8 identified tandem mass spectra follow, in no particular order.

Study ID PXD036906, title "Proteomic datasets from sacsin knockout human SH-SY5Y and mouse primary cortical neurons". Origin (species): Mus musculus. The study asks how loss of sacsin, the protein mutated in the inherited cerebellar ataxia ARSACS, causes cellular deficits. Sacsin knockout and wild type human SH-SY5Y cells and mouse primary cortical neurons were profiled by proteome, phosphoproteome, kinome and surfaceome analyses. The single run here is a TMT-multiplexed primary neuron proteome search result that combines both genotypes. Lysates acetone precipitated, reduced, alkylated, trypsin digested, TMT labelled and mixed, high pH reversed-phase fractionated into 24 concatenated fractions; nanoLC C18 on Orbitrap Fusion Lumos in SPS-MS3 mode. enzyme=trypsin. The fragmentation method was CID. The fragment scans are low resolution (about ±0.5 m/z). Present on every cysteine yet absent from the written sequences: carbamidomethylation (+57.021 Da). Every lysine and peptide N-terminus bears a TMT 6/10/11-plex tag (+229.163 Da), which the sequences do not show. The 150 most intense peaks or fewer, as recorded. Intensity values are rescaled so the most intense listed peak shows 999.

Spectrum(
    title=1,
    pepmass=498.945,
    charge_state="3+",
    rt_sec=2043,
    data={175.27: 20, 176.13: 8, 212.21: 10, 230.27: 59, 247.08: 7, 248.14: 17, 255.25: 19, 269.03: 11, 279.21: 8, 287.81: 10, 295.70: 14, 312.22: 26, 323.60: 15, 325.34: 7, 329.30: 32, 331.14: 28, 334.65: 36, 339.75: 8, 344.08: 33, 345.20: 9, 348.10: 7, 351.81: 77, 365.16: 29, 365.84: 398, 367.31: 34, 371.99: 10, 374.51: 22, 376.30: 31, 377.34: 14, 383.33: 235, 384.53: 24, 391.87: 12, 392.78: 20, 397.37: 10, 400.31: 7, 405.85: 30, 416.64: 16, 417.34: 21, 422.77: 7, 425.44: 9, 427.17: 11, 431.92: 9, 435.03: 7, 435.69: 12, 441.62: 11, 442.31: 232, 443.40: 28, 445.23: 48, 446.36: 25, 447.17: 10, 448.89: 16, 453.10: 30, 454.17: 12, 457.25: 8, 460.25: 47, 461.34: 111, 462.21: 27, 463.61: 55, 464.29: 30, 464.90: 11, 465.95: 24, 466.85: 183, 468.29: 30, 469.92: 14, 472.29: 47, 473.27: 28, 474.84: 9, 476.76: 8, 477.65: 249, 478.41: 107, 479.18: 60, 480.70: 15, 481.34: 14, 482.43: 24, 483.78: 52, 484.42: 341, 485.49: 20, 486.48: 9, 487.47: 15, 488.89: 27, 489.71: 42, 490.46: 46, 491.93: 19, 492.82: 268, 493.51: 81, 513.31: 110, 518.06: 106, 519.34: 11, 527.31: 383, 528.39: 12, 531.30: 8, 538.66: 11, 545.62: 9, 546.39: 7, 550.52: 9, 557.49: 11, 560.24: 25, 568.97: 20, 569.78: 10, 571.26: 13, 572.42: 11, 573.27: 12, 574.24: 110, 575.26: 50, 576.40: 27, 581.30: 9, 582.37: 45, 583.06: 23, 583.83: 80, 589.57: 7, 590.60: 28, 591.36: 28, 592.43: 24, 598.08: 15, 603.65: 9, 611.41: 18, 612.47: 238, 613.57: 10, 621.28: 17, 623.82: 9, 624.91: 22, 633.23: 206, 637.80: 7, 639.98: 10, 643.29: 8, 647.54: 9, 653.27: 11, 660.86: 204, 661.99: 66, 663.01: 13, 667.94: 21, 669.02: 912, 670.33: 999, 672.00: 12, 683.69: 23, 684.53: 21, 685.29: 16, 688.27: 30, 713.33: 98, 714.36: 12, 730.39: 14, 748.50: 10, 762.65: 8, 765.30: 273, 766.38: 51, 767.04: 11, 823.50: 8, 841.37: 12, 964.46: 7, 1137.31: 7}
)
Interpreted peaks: 329.30: y3 +GPR | 442.31: y4 +I | 334.65: y6^2 +PE | 765.30: y7 +P | 383.33: y7^2 | 461.34: y8^2 +R | 344.08: b1 +N | 445.23: b2 +T | 574.24: b3 +E | 365.84: b4^2 +R | 527.31: b7^2 +PPE | 583.83: b8^2 +I | 612.47: b9^2 +G | 660.86: b10^2 +P | 713.33: b4-NH3 | 492.82: precursor-H2O^3 | 443.40: y4 13C | 575.26: b3 13C | 714.36: b4-NH3 13C | 766.38: y7 13C
Top hit: NTERPPEIGPR (99%)
PTMs: only the fixed ones | Bond coverage: 9 of 10 | From protein: Serine/threonine-protein kinase LMTK3 (Lmtk3, Q5XJV6)

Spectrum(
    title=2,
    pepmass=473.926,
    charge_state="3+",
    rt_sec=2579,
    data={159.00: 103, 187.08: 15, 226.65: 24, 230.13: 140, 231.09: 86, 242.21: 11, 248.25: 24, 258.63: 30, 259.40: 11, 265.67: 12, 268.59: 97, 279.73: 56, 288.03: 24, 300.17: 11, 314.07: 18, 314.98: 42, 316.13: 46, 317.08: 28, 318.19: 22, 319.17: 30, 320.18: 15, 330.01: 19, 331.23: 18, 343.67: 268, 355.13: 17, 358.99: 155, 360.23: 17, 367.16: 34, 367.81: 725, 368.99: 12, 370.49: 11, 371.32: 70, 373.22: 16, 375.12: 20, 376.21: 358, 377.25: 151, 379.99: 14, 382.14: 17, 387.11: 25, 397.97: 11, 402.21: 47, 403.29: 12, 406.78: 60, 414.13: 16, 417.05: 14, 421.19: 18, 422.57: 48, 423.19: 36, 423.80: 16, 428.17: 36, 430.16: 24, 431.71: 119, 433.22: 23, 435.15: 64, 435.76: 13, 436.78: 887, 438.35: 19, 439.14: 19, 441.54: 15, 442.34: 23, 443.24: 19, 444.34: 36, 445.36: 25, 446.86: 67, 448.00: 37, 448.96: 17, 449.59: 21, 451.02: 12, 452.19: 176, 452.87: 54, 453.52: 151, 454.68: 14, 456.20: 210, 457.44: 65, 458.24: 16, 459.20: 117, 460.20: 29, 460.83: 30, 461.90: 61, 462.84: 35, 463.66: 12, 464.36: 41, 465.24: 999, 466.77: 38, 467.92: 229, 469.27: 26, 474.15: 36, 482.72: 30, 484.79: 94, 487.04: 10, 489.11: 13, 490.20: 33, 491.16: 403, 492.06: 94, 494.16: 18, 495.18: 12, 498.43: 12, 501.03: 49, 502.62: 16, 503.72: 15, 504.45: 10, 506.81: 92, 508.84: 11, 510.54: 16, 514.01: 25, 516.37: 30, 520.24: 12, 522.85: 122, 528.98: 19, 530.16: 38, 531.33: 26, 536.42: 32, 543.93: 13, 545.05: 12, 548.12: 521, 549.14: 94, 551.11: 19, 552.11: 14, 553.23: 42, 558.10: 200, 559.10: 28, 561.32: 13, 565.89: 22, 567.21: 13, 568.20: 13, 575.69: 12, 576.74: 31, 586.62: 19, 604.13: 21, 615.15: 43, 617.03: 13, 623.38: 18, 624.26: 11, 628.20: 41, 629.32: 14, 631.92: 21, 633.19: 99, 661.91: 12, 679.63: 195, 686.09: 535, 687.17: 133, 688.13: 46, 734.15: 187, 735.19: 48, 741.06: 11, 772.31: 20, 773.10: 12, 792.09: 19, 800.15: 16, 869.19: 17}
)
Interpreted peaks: 376.21: y1 +K | 491.16: y2 +D | 548.12: y3 +G | 734.15: y4 +W | 367.81: y4^2 | 431.71: y5^2 +Q | 459.20: b3 +DGG | 230.13: b3^2 | 558.10: b4 +V | 686.09: b5 +Q | 343.67: b5^2 | 436.78: b6^2 +W | 465.24: b7^2 +G | 522.85: b8^2 +D | 456.20: b7-H2O^2 | 467.92: precursor-H2O^3 | 159.00: imm W | 460.20: b3 13C | 492.06: y2 13C | 549.14: y3 13C | 559.10: b4 13C | 687.17: b5 13C | 735.19: y4 13C
Top hit: DGGVQWGDK (99%)
PTMs: only the fixed ones | Bond coverage: 6 of 8 | From protein: Immunoglobulin superfamily member 3 (Igsf3, Q6ZQA6)

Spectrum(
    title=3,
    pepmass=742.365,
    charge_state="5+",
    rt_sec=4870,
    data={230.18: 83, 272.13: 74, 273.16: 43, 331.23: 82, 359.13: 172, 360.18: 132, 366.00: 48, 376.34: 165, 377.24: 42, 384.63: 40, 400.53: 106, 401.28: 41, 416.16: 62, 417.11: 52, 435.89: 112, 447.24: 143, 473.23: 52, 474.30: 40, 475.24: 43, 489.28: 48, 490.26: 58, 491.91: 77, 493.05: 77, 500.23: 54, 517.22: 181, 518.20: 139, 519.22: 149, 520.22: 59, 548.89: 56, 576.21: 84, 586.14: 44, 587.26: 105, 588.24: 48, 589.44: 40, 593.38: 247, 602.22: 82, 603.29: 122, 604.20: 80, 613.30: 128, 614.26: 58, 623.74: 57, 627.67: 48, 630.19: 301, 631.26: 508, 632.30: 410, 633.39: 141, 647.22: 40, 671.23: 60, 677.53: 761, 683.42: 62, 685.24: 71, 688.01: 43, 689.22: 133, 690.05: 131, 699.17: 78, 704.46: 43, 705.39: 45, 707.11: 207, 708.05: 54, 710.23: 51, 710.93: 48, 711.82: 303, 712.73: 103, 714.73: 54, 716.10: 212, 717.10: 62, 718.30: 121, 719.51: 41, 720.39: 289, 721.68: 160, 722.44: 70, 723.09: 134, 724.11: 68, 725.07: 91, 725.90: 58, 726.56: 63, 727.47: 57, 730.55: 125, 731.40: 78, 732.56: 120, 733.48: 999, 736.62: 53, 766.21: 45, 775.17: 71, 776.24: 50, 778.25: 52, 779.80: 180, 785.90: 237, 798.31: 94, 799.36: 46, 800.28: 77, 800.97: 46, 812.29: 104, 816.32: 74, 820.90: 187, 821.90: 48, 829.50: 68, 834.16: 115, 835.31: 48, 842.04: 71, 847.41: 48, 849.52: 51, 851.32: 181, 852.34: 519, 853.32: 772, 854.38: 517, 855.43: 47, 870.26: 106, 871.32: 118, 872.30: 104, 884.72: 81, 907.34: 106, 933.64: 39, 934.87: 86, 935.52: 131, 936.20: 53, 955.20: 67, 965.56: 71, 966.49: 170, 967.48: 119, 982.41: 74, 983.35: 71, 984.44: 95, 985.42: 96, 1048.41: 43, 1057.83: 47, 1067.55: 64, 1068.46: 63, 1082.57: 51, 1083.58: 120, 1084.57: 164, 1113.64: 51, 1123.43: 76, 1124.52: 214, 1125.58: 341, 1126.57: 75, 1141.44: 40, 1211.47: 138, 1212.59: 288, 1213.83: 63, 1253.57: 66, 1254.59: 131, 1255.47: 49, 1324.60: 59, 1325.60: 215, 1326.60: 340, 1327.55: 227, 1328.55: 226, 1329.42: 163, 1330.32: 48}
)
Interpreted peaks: 376.34: y1 +K | 447.24: y2 +A | 576.21: y3 +E | 593.38: y9^2 | 677.53: y11^2 +PA | 834.16: y14^2 +AIE | 416.16: b2 +GE | 473.23: b3 +G | 602.22: b4 +E | 689.22: b5 +S | 982.41: b8 +PPV | 1254.59: b11 +NGT | 935.52: b18^2 | 1125.58: a10 | 377.24: y1 13C | 1255.47: b11 13C
Top hit: GEGESPPVNGTDEAAGATGDAIEPAPPSQEAEAK (90%)
PTMs: only the fixed ones | Bond coverage: 13 of 33 | From protein: MARCKS-related protein (Marcksl1, P28667)

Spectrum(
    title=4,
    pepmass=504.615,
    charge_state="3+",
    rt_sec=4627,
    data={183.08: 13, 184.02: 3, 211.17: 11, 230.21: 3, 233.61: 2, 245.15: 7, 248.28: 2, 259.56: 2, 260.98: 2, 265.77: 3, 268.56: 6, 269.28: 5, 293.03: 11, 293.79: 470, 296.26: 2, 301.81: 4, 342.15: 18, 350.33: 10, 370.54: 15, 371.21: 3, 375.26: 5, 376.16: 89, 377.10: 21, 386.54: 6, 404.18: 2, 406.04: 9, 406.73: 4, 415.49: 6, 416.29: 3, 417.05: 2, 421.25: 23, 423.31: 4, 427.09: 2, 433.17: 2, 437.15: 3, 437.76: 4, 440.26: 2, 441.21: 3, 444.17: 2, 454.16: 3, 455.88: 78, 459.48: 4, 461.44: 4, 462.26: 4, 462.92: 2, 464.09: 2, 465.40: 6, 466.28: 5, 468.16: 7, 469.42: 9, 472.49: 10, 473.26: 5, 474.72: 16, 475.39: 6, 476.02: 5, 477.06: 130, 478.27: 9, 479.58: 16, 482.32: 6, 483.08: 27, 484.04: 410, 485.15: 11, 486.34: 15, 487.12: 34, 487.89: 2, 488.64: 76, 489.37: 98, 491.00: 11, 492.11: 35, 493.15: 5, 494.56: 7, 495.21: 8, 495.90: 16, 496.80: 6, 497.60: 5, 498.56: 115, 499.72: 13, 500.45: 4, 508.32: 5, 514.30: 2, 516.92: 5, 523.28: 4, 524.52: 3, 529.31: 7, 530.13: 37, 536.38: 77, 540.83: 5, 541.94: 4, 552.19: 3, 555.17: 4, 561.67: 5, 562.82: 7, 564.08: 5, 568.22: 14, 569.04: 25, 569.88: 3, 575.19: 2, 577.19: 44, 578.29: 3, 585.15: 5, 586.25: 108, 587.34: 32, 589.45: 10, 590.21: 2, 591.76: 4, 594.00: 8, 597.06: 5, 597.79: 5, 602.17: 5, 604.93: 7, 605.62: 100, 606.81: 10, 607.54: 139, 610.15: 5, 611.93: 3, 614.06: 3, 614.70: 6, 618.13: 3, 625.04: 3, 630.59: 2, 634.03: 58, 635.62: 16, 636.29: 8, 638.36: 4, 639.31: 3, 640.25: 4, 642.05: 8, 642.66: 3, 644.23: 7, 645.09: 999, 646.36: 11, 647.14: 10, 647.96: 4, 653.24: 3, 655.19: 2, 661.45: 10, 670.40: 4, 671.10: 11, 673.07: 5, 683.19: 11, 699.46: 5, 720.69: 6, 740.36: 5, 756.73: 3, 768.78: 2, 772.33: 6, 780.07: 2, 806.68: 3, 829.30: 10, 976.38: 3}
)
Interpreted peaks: 376.16: y1 +K | 536.38: y2 +C | 421.25: y5^2 +TGF | 487.12: b3 +AEG | 488.64: b8^2 | 569.04: b9^2 +C | 498.56: precursor-H2O^3 | 377.10: y1 13C
Top hit: AEGLATGFCK (90%)
PTMs: only the fixed ones | Bond coverage: 4 of 9 | From protein: Elongator complex protein 6 (Elp6, Q8BK75)

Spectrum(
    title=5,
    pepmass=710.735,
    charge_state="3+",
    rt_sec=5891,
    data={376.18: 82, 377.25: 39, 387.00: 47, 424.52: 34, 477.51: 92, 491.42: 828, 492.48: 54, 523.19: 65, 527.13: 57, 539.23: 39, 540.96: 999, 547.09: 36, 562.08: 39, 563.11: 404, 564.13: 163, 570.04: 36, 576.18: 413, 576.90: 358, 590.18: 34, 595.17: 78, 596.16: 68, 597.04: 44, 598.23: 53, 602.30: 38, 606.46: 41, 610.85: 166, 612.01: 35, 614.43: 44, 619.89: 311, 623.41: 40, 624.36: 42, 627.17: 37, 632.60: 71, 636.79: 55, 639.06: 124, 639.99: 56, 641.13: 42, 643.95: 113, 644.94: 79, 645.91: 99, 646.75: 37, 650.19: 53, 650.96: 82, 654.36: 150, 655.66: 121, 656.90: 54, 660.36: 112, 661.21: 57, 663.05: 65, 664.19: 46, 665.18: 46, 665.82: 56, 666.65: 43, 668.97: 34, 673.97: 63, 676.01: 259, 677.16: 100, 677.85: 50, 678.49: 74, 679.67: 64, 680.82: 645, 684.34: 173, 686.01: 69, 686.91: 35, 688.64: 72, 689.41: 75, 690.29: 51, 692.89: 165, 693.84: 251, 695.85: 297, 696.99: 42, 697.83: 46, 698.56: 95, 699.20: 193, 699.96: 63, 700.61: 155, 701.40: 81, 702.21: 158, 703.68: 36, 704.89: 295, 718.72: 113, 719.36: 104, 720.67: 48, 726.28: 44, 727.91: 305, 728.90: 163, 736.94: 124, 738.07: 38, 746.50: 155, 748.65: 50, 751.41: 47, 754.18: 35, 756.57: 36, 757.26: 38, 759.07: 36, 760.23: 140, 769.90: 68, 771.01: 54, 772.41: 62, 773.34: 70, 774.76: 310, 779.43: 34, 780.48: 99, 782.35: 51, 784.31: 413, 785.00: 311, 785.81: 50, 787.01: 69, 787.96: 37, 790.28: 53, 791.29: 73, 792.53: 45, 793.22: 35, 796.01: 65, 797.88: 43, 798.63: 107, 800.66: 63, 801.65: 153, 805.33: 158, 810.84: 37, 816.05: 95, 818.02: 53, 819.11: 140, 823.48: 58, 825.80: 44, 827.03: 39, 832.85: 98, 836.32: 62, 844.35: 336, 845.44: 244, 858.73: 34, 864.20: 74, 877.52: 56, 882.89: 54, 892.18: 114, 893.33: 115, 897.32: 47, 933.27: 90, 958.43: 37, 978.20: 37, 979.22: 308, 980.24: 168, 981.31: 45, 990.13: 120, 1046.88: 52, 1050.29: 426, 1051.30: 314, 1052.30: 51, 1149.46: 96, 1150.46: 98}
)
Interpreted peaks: 563.11: y4 | 805.33: y6 +EL | 892.18: y7 +S | 979.22: y8 +S | 1050.29: y9 +A | 1149.46: y10 +V | 643.95: y11^2 +H | 660.36: b4 | 773.34: b5 +L | 844.35: b6 +A | 540.96: b8^2 +HV | 576.18: b9^2 +A | 619.89: b10^2 +S | 727.91: b12^2 +SE | 784.31: b13^2 +L | 832.85: b14^2 +P | 610.85: b10-H2O^2 | 654.36: b11-H2O^2 | 718.72: b12-H2O^2 | 491.42: b7^2 or y13^3 | 564.13: y4 13C | 661.21: b4 13C | 980.24: y8 13C | 1051.30: y9 13C
Top hit: LFGILAHVASSELPQYR (99%)
PTMs: only the fixed ones | Bond coverage: 11 of 16 | From protein: Leucine-rich repeat-containing protein 49 (Lrrc49, Q91YK0)

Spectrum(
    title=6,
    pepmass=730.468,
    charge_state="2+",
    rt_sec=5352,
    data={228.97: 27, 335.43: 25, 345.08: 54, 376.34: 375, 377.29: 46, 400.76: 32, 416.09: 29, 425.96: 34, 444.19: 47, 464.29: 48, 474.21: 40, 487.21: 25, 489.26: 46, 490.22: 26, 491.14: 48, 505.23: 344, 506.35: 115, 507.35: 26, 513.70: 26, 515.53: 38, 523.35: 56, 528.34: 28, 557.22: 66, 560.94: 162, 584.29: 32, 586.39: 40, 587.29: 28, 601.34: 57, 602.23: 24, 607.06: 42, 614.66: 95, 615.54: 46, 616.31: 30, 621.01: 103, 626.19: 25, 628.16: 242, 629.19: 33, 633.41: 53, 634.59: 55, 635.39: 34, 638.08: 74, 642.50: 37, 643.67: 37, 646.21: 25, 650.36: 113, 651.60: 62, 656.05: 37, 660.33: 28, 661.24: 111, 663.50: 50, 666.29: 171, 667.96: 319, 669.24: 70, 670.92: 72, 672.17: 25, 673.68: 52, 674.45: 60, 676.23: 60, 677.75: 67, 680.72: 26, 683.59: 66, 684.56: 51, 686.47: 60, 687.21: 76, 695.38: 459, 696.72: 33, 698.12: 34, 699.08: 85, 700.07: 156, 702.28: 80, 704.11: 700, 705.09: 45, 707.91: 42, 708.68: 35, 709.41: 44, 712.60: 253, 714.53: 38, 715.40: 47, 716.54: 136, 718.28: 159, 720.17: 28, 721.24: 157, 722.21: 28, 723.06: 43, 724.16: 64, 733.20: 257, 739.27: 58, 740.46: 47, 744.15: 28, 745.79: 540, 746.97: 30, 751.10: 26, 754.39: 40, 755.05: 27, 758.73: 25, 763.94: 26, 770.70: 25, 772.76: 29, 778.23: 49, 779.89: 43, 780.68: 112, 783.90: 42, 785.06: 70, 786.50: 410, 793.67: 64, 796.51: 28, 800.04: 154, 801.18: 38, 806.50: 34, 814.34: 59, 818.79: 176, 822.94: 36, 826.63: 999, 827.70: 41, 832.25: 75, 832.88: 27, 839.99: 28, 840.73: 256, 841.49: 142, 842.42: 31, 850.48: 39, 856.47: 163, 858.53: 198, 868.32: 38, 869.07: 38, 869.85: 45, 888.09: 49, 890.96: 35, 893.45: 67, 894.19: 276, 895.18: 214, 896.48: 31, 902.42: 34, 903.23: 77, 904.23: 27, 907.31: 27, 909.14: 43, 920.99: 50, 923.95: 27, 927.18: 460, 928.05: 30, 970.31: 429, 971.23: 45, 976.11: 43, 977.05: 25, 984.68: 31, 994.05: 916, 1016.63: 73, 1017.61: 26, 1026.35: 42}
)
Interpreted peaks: 376.34: y1 +K | 489.26: y2 +L | 733.20: y4 +PF | 345.08: b1 +D | 557.22: b3 +VI | 628.16: b4 +A | 416.09: a2 | 721.24: precursor-H2O^2 | 377.29: y1 13C | 629.19: b4 13C
Top hit: DVIAVPFLK (90%)
PTMs: only the fixed ones | Bond coverage: 6 of 8 | From protein: SANT and BTB domain regulator of class switch recombination (Sanbr, Q68FF0)

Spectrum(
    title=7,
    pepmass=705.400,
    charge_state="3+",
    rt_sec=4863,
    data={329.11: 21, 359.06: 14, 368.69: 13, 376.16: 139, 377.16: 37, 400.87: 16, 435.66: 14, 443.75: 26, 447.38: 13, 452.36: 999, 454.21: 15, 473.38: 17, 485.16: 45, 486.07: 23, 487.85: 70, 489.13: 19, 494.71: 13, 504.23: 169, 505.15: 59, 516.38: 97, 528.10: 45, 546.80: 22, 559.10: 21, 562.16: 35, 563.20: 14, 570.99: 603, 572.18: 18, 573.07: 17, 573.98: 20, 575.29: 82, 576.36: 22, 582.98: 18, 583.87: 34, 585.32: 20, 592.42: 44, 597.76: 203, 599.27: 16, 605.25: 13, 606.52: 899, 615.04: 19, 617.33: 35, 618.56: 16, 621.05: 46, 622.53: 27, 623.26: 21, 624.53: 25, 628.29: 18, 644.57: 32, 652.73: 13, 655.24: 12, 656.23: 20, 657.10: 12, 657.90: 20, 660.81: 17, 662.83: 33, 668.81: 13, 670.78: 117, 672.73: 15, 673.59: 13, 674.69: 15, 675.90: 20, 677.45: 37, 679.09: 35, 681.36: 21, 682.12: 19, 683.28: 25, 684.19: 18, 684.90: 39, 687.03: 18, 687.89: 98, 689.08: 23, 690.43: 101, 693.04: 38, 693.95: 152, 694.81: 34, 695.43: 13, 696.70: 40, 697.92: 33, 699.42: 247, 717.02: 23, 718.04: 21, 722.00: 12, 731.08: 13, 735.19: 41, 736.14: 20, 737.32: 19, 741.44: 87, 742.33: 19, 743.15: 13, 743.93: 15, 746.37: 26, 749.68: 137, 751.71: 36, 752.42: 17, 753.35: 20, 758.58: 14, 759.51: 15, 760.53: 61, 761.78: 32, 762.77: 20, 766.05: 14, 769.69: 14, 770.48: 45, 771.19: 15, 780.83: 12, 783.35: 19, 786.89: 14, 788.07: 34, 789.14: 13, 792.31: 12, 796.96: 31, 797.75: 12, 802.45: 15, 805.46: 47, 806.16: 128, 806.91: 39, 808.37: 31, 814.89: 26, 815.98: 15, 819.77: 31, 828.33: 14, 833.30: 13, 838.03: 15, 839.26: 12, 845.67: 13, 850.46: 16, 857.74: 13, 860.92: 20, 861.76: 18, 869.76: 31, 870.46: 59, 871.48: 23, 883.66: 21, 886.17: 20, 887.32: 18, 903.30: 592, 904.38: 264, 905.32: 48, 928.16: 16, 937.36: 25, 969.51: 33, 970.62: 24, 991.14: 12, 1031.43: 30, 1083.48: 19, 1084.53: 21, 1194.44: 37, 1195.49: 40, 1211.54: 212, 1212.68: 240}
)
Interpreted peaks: 376.16: y1 +K | 504.23: y2 +Q | 575.29: y3 +A | 903.30: y6 +PAC | 452.36: y6^2 | 1031.43: y8 +GA | 516.38: y8^2 | 329.11: b1 +V | 741.44: b4 +WLI | 870.46: b5 +E | 969.51: b6 +V | 570.99: b8^2 +NG | 1211.54: b9 +A | 606.52: b9^2 | 690.43: b11^2 +PA | 597.76: b9-H2O^2 or b9-NH3^2 | 806.16: b13^2 or y5 | 699.42: precursor-H2O^3 | 377.16: y1 13C | 505.15: y2 13C | 576.36: y3 13C | 742.33: b4 13C | 871.48: b5 13C | 904.38: y6 13C | 970.62: b6 13C
Top hit: VWLIEVNGAPACAQK (99%)
PTMs: only the fixed ones | Bond coverage: 11 of 14 | From protein: Tubulin--tyrosine ligase (Ttl, P38585)

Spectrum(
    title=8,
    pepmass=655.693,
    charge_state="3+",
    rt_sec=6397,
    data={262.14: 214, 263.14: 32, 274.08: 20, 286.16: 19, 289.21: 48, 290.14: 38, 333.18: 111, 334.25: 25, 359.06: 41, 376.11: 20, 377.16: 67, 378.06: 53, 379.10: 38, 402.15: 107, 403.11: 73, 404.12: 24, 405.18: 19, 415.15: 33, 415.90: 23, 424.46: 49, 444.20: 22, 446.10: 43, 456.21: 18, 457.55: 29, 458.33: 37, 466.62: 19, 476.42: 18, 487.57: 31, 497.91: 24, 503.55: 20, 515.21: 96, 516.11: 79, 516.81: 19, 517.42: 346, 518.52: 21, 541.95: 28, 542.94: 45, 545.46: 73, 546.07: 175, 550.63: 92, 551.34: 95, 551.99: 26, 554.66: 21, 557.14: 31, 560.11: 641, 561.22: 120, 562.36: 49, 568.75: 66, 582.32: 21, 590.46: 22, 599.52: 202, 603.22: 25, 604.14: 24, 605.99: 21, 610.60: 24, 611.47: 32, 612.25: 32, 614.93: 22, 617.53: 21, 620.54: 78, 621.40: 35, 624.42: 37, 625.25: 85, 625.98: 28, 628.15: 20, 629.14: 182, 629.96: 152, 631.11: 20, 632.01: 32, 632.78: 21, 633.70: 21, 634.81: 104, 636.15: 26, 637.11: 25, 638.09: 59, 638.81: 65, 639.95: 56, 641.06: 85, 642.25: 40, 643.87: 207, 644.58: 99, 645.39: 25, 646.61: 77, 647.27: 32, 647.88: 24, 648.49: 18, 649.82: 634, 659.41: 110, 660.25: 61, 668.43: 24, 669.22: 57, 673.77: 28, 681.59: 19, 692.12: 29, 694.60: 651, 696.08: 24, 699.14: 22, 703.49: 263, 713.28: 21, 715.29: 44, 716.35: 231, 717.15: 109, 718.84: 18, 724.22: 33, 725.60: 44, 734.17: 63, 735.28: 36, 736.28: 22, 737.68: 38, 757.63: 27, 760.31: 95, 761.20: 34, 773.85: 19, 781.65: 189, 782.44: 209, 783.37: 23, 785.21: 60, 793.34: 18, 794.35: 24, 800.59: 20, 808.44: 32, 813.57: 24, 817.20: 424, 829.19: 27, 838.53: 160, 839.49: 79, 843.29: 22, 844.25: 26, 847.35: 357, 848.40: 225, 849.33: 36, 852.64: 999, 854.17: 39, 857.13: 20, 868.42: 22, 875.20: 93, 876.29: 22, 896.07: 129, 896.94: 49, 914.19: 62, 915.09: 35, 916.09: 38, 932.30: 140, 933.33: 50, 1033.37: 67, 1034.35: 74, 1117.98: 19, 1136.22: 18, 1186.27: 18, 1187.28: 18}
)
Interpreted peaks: 262.14: y2 +SR | 333.18: y3 +A | 659.41: y6 +VNI | 875.20: y8 +DT | 932.30: y9 +G | 847.35: b5 | 517.42: b6^2 +W | 546.07: b7^2 +G | 703.49: b10^2 +DTV | 817.20: b12^2 +NI | 852.64: b13^2 +A | 896.07: b14^2 +S | 716.35: b4-H2O | 694.60: b10-H2O^2 | 560.11: y5 or y10^2 | 760.31: y7 or b11^2 | 649.82: precursor-H2O^3 | 660.25: y6 13C | 717.15: b4-H2O 13C | 848.40: b5 13C | 876.29: y8 13C | 933.33: y9 13C
Top hit: LLYDIWGDTVNIASR (99%)
PTMs: only the fixed ones | Bond coverage: 8 of 14 | From protein: Adenylate cyclase type 9 (Adcy9, P51830)